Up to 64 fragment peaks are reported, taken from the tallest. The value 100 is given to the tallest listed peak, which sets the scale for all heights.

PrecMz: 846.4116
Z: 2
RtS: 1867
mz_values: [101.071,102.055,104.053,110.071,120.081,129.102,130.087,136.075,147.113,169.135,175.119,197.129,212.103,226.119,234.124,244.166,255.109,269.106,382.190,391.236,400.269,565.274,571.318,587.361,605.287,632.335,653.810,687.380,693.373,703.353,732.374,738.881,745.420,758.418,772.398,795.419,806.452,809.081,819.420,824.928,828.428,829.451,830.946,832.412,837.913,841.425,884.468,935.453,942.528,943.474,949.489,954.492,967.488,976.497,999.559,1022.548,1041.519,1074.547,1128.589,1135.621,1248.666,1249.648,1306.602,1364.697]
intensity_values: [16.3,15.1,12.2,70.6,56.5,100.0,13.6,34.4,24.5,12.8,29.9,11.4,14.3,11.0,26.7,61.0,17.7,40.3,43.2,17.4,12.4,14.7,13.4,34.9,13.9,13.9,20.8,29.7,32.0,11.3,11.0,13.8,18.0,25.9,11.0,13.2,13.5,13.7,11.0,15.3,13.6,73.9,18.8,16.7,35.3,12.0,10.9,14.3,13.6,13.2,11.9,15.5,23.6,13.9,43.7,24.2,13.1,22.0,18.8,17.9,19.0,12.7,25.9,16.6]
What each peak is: 175.119: y1 +R, 687.380: y6, 758.418: y7 +A, 829.451: y8 +A, 942.528: y9 +I, 999.559: y10 +G, 1128.589: y11 +E, 837.913: precursor-17(2+), 102.055: imm E, 104.053: imm M, 120.081: imm F
Candidates, best first:
1) MGFNNEGIAAGVENIR - 90%
Molecular formula: C71H114N22O24S; Calculated monoisotopic mass: 1690.8097 Da; Error: -0.6 ppm; Matched intensity: 24%; Bonds covered: 7 of 15

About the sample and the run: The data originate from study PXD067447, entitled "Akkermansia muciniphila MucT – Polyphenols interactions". The sample was obtained from Akkermansia muciniphila ATCC BAA-835. Conditions of this sample: strain: MucT (ATCC BAA-835); material: cells; medium: basal medium; treatment: vehicle control; time: 21 h. Proteolytic enzyme: trypsin. Mass spectrometer: Orbitrap Exploris 480. Fragmentation method: HCD.